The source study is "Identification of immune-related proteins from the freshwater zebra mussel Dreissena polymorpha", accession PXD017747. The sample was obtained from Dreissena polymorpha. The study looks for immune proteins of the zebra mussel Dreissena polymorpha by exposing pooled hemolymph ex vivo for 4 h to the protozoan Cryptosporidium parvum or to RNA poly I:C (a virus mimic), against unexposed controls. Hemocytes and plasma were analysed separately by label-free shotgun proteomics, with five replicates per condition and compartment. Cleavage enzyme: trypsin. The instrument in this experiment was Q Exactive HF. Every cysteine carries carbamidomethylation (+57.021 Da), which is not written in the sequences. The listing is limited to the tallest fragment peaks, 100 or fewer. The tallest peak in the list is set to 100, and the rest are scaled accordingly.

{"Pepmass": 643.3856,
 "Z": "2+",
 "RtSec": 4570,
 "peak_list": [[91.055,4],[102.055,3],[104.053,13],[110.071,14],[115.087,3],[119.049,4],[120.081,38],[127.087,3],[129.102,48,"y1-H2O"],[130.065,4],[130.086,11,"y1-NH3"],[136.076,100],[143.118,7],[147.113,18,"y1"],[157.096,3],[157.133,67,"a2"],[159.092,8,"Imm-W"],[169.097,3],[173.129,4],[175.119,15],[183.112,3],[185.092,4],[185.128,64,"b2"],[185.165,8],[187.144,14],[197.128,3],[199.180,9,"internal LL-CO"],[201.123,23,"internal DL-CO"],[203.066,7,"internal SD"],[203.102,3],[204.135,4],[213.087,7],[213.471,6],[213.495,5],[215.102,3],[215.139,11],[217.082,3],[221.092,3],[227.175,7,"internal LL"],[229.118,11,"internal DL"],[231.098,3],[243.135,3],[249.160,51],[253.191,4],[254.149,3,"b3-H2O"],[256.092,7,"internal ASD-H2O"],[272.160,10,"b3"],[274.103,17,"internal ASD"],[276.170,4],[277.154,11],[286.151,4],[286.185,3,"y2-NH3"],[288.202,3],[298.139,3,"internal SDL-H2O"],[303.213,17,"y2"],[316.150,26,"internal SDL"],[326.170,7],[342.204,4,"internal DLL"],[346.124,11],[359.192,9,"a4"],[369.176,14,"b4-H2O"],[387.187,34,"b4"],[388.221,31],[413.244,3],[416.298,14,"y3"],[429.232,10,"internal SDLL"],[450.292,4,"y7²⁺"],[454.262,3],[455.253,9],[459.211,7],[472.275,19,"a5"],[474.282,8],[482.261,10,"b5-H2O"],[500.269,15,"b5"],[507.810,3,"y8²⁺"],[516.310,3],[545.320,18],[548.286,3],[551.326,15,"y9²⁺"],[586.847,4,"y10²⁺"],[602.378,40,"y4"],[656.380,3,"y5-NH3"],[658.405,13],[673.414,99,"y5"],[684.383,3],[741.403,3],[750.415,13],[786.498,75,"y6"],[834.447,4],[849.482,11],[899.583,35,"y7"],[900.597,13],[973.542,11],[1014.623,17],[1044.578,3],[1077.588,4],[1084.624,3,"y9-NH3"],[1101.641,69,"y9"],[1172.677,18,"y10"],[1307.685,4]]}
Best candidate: LASDLLAWIRK [secure, 99%]
Modifications: none; Formula: C60H100N16O15; Matched intensity: 60%; Cleavages seen: 10 of 10; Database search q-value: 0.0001; Source protein: F-actin cross-linking protein (DPMN_090261, A0A9D4KXE1); Location: 281-291; Protein's organism: Dreissena polymorpha